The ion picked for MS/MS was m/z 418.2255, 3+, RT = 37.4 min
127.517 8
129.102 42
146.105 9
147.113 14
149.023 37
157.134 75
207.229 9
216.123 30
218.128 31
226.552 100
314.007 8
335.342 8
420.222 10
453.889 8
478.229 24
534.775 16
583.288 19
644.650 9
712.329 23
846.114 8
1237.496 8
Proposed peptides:
1) AILDKEYC(cam)IK: almost certain
PTMs: carbamidomethylation on C8 | Theoretical neutral mass: 1251.6533 Da | Taxon: Fervidobacterium gondwanense | Peptide ends: one end was not made by the enzyme
Explained peaks: {"157.134": "a2+", "129.102": "y1-H2O+", "478.229": "y7++", "712.329": "y5+", "583.288": "y4+", "534.775": "y8++", "147.113": "y1+", "420.222": "y3+"}

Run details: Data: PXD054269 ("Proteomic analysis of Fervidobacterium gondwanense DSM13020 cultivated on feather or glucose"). organism=Fervidobacterium gondwanense DSM 13020. Digest: trypsin. These spectra were measured on Orbitrap Exploris 480.